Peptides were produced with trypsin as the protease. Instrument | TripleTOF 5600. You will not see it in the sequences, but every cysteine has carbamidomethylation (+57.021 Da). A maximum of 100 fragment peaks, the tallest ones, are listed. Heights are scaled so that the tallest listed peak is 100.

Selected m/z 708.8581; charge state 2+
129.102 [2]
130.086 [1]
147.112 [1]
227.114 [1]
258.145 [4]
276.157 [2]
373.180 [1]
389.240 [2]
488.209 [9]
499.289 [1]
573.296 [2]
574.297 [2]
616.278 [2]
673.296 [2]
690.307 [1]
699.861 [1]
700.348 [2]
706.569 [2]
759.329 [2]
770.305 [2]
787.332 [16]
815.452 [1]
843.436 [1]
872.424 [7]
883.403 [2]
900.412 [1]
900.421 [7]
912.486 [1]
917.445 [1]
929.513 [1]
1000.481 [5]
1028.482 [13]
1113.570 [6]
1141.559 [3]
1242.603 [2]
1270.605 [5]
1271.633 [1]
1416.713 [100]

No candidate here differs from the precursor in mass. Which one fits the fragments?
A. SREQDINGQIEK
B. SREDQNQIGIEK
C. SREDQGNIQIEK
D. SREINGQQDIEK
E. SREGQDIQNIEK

The answer is C. The b and y ion matches total 9 for A, 10 for B, 13 for C, 7 for D and 8 for E.

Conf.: firm
Fragment assignments:
1416.713 → precursor
787.332 → b7
1028.482 → b9
488.209 → b4
900.421 → b8
872.424 → a8
1113.570 → a10
1000.481 → a9
1270.605 → b11
258.145 → y2-H2O
1141.559 → b10
389.240 → y3
616.278 → b5
276.157 → y2
673.296 → b6
770.305 → b7-NH3
1242.603 → a11
700.348 → precursor-NH3++
129.102 → y1-H2O
883.403 → b8-NH3
147.112 → y1
227.114 → b2-NH3
130.086 → y1-NH3
929.513 → y8
373.180 → b3
499.289 → y4-H2O
699.861 → precursor-H2O++
912.486 → y8-NH3